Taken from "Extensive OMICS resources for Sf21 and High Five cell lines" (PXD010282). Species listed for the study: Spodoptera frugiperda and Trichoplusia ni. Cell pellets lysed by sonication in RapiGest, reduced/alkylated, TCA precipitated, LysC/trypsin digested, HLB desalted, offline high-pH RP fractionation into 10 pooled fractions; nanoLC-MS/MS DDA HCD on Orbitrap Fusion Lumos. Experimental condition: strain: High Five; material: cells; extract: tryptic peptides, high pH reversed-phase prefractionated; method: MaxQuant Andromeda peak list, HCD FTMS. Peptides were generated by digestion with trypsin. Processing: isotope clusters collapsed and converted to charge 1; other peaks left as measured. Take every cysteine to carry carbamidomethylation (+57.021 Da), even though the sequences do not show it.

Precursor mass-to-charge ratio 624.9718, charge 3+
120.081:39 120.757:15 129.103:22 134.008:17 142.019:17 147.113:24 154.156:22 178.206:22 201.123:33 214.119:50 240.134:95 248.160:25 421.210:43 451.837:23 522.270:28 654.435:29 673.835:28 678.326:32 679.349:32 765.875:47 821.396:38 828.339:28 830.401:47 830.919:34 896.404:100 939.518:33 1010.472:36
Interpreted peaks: [(147.11, "y1 +K"), (248.16, "y2 +T"), (678.33, "y6"), (896.40, "y8 +SM"), (765.88, "y14^2"), (830.40, "y15^2 +E"), (214.12, "b3 +GGV"), (129.10, "y1-18"), (821.40, "y15-18^2")]
Likeliest peptide: GGVEALEHALSMESDVTK
Confidence: very likely
PTMs: none
Elemental formula: C78H129N21O30S
Error: +0.0 ppm
Intensity explained: 40%
Bonds covered: 6 of 17
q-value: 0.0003
Organism: Trichoplusia ni
Measured neutral mass: 1871.894 Da